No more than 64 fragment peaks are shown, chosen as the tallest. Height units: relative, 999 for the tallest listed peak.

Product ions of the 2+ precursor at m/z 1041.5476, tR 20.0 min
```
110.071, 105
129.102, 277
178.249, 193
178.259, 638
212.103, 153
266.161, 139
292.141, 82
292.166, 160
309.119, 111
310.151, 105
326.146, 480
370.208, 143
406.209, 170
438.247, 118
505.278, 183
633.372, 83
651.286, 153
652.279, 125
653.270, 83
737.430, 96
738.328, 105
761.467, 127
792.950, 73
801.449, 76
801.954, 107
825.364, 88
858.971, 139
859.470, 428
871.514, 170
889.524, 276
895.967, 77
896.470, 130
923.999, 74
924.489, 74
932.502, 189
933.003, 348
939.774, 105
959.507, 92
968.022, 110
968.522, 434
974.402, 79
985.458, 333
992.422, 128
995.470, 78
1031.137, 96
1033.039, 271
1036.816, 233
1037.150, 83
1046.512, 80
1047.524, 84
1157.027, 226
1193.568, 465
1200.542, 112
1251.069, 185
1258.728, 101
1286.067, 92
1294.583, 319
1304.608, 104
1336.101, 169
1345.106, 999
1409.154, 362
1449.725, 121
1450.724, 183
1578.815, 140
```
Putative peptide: YKNVKKQPTGLSKEDFAE, 99%
Mods: none
Calculated monoisotopic mass: 2081.0793 Da
Precursor mass error: +0.6 ppm
Bond coverage: 13 of 17
Peptide ends: one end was not made by the enzyme
Fragment annotation: 292.17 b2; 406.21 b3; 505.28 b4; 633.37 b5; 738.33 y6; 761.47 b6; 801.45 b14++; 801.95 b14++ iso1; 825.36 y7; 858.97 b15++; 871.51 b7-H2O; 889.52 b7; 895.97 y16++; 896.47 y16++ iso1; 932.50 b16++; 933.00 b16++ iso1; 959.51 b17-NH3++; 968.02 b17++; 995.47 y9; 1033.04 prec-NH3++; 1193.57 y11; 1304.61 y12-NH3; 1449.73 y13; 1450.72 y13 iso1

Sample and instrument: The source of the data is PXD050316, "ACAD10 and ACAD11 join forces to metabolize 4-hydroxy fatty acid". Taxonomy: Homo sapiens. The study examines how ACAD10 and ACAD11 metabolize 4-hydroxy fatty acids and how ACAD10 is internally cleaved during maturation. This dataset contains proteomic analysis of HA-tagged ACAD10 pulled down from HepG2 cells, used to map the internal cleavage site of ACAD10 by searching with trypsin or GluC (semi-specific) digestion settings. Sample conditions: material: cell lysate affinity pull-down; extract: anti-HA pull-down. Digestion protease: Glu-C. The mass spectrometer used was Orbitrap Fusion Lumos, with HCD as the fragmentation method.